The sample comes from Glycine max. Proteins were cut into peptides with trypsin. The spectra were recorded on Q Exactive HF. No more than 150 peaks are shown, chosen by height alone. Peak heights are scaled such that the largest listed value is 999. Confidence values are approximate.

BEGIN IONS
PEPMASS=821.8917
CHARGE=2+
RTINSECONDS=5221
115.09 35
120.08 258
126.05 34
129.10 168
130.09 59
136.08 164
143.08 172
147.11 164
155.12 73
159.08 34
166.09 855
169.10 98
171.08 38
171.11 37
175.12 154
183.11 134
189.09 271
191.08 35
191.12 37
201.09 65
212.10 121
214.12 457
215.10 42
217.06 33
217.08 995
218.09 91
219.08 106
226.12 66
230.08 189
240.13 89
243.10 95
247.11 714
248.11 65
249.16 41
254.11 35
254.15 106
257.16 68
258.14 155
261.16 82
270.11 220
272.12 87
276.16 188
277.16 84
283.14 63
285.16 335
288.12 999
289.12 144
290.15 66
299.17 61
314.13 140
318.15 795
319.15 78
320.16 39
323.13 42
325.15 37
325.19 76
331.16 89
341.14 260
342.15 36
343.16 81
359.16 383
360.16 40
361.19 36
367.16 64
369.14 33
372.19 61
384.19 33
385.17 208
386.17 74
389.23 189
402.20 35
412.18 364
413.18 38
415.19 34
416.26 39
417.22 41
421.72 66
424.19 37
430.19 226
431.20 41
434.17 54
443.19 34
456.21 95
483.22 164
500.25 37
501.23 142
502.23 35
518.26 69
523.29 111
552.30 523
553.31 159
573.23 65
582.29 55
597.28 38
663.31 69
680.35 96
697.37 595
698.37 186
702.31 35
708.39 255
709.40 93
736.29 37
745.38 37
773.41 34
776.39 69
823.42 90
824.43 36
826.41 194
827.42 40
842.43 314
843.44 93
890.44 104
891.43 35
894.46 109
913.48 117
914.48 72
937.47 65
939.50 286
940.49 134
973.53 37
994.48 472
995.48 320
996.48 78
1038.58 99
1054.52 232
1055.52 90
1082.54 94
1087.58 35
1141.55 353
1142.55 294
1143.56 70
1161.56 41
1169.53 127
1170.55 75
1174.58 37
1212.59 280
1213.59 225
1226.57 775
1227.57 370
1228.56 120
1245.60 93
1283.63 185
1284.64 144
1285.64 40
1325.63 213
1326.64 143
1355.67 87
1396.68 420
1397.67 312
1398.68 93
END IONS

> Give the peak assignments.
136.08,Imm-Y
175.12,y_1
183.11,b_2-CH4SO
247.11,b_2
248.11,b_2 isotope
254.15,b_3-CH4SO
257.16,y_2-NH3
272.12,int. VGD
290.15,a_3
318.15,b_3
319.15,b_3 isotope
343.16,int. AVGD
417.22,b_4
424.19,int. PYY
663.31,y_11++
680.35,y_5-NH3
697.37,y_5
698.37,y_5 isotope
826.41,y_6
827.42,y_6 isotope
939.50,y_7
1054.52,y_8
1055.52,y_8 isotope
1169.53,y_9
1226.57,y_10
1227.57,y_10 isotope
1325.63,y_11
1326.64,y_11 isotope
1396.68,y_12

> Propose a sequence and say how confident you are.
VM[Oxidation]AVGDDIEPYYVR
Confidence in the match: 99%
Probably co-isolated: SEAAAAFGNDGVYLEK/2 at m/z 821.39, with y_1 147.11, b_2 217.08, y_2 276.16, b_3 288.12, b_4 359.16, b_5 430.19, b_6 501.23, y_4 552.30, y_6 708.39, y_7 823.42, y_8 937.47, y_9 994.48, y_10 1141.55, y_11 1212.59, y_12 1283.63